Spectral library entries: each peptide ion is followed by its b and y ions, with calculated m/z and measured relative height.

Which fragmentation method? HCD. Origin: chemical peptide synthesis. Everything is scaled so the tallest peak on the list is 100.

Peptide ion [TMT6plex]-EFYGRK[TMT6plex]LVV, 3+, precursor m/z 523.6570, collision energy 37
118.086   14 "y1+"
217.155   16 "y2+"
359.213   56 "b1+"
441.737   28 "b5++"
450.813   10 "y6++"
506.281   100 "b2+"
532.345   12 "y7++"
605.879   68 "y8++"
669.345   32 "b3+"
676.908   6 "b7++"
687.497   22 "y4+"
726.366   16 "b4+"
882.467   10 "b5+"

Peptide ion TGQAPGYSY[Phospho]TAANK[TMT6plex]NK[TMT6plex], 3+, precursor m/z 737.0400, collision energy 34
159.076   15 "b2+"
287.135   72 "b3+"
358.172   28 "b4+"
376.276   16 "y1+"
424.292   7 "y3++"
481.313   13 "y4++"
490.319   9 "y2+"
516.832   19 "y5++"
552.351   23 "y6++"
602.874   36 "y7++"
724.389   24 "y8++"
767.905   63 "y9++"
849.437   28 "y10++"
877.948   61 "y11++"
926.474   100 "y12++"
961.992   11 "y13++"
1032.657   4 "y5+"
1204.741   4 "y7+"

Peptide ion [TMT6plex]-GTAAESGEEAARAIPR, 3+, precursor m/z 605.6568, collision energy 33
175.119   37 "y1+"
272.172   32 "y2+"
287.192   8 "b1+"
342.219   3 "y6++"
377.738   76 "y7++"
385.256   11 "y3+"
388.239   6 "b2+"
442.259   90 "y8++"
456.293   25 "y4+"
459.276   18 "b3+"
530.314   28 "b4+"
535.291   7 "y10++"
578.807   100 "y11++"
643.328   5 "y12++"
659.356   61 "b5+"
678.847   12 "y13++"
680.339   16 "b12++"
714.365   14 "y14++"
715.857   26 "b13++"
746.388   14 "b6+"
764.889   10 "y15++"
772.399   61 "b14++"
803.410   15 "b7+"
820.926   23 "b15++"
932.452   23 "b8+"
1061.495   15 "b9+"

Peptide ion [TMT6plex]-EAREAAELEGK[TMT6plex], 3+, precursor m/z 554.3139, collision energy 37
293.679   19 "b3++"
338.216   2 "y4++"
358.200   13 "b4++"
359.213   15 "b1+"
376.276   18 "y1+"
393.719   8 "b5++"
429.238   11 "b6++"
430.250   5 "b2+"
433.297   100 "y2+"
493.759   84 "b7++"
550.301   23 "b8++"
562.340   88 "y3+"
586.351   3 "b3+"
614.822   36 "b9++"
616.346   2 "y9++"
643.333   12 "b10++"
651.864   49 "y10++"
675.424   59 "y4+"
804.466   16 "y5+"
857.468   6 "b6+"
875.504   11 "y6+"
946.541   11 "y7+"
986.510   20 "b7+"
1075.583   8 "y8+"
1099.594   7 "b8+"
1228.637   10 "b9+"
1285.659   4 "b10+"

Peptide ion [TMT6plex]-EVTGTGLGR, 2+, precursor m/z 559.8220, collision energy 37
175.119   24 "y1+"
232.140   4 "y2+"
345.224   2 "y3+"
359.213   32 "b1+"
402.246   5 "y4+"
458.281   15 "b2+"
503.294   3 "y5+"
559.329   17 "b3+"
560.315   100 "y6+"
616.350   8 "b4+"
661.363   12 "y7+"
717.398   8 "b5+"
760.431   18 "y8+"
774.419   30 "b6+"
887.504   7 "b7+"
944.525   8 "b8+"

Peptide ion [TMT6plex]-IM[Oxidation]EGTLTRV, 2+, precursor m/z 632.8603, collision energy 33
274.187   8 "y2+"
343.254   98 "b1+"
375.235   7 "y3+"
488.319   10 "y4+"
490.290   17 "b2+"
574.321   100 "b8++"
619.332   37 "b3+"
646.388   81 "y6+"
676.354   10 "b4+"
775.431   19 "y7+"
777.401   45 "b5+"
890.485   36 "b6+"
922.466   42 "y8+"
991.533   19 "b7+"

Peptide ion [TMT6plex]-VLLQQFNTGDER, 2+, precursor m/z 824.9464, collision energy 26
175.119   16 "y1+"
304.162   100 "y2+"
329.239   31 "b1+"
419.188   1 "y3+"
442.323   21 "b2+"
476.210   2 "y4+"
555.407   18 "b3+"
577.258   3 "y5+"
683.465   12 "b4+"
691.301   4 "y6+"
811.524   10 "b5+"
838.369   5 "y7+"
958.592   6 "b6+"
966.428   6 "y8+"
1072.635   4 "b7+"
1094.486   10 "y9+"
1173.683   2 "b8+"
1207.570   9 "y10+"
1320.654   15 "y11+"
1345.731   33 "b10+"
1474.774   4 "b11+"

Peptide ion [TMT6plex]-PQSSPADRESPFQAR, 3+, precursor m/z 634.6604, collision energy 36
175.119   68 "y1+"
246.156   8 "y2+"
309.672   11 "y5++"
374.215   5 "y3+"
455.282   16 "b2+"
495.759   100 "y8++"
521.283   11 "y4+"
534.785   18 "b8++"
542.314   21 "b3+"
553.273   5 "y9++"
599.307   18 "b9++"
618.336   47 "y5+"
629.346   74 "b4+"
637.318   13 "y11++"
642.823   45 "b10++"
680.834   11 "y12++"
691.349   3 "b11++"
705.368   47 "y6+"
724.350   16 "y13++"
764.883   45 "b12++"
788.379   13 "y14++"
797.435   16 "b6+"
828.913   50 "b13++"
834.410   39 "y7+"
864.431   47 "b14++"
912.462   50 "b7+"
990.512   11 "y8+"

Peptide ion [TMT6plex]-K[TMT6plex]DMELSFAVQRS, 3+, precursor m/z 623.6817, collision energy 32
106.050   3 "y1+"
262.151   2 "y2+"
294.218   8 "b1++"
351.731   100 "b2++"
390.210   4 "y3+"
417.251   11 "b3++"
481.773   47 "b4++"
489.278   4 "y4+"
538.315   21 "b5++"
560.315   13 "y5+"
581.831   28 "b6++"
655.365   23 "b7++"
690.883   41 "b8++"
707.383   13 "y6+"
740.418   13 "b9++"
794.416   16 "y7+"
804.447   7 "b10++"
907.500   10 "y8+"
1036.542   6 "y9+"
1167.583   16 "y10+"
1282.610   2 "y11+"

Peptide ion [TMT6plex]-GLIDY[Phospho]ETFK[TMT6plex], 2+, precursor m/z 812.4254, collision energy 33
287.192   33 "b1+"
376.276   64 "y1+"
400.276   71 "b2+"
513.360   47 "b3+"
523.344   28 "y2+"
624.392   30 "y3+"
628.387   100 "b4+"
753.434   12 "y4+"
871.416   11 "b5+"
996.464   41 "y5+"
1000.459   18 "b6+"
1101.507   8 "b7+"
1111.491   31 "y6+"
1224.575   21 "y7+"
1248.575   9 "b8+"
1337.659   6 "y8+"

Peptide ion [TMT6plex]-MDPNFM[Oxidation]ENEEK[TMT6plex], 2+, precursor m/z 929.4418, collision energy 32
361.211   12 "b1+"
376.276   17 "y1+"
476.238   100 "b2+"
505.318   10 "y2+"
573.290   1 "b3+"
634.361   4 "y3+"
687.333   4 "b4+"
691.827   1 "y9++"
748.404   8 "y4+"
834.402   5 "b5+"
877.446   7 "y5+"
981.437   1 "b6+"
1024.482   2 "y6+"
1110.480   1 "b7+"
1171.550   2 "y7+"
1353.565   1 "b9+"
1382.646   15 "y9+"
1482.608   2 "b10+"
1497.673   1 "y10+"